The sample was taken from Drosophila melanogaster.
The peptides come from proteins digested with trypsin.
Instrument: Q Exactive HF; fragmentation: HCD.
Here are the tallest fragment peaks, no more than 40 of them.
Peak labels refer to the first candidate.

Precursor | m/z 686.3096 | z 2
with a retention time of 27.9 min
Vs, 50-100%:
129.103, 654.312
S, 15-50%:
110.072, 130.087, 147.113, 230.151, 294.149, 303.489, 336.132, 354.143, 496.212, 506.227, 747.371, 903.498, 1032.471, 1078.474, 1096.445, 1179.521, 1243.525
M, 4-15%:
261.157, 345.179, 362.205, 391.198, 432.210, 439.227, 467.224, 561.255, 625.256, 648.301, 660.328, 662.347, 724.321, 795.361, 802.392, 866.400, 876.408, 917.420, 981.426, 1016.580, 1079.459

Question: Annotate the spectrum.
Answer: y1-H2O = 129.10, y1-NH3 = 130.09, y1 = 147.11, y2-CH4SO = 230.15, y2 = 294.15, y3-CH4SO = 345.18, b3 = 391.20, y4-CH4SO = 432.21, y4 = 496.21, b4 = 506.23, y5-CH4SO = 561.26, y5 = 625.26, b6 = 648.30, precursor-CH4SO++ = 654.31, y6 = 724.32, b7 = 747.37, y7 = 795.36, y8-CH4SO = 802.39, y8 = 866.40, b8 = 876.41, y9-CH4SO = 917.42, y9 = 981.43, b10 = 1078.47, y10 = 1096.45, y11-CH4SO = 1179.52, y11 = 1243.53

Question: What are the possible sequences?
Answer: KFDDAAVQ(deam)SDM(ox)K
Conf.: confident
Alternatives: none in contention

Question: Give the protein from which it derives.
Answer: Heat shock 70 kDa protein cognate 4 (Hsc70-4, P11147), residues 77 to 88.

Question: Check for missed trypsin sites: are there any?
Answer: 1 left uncut: after K1.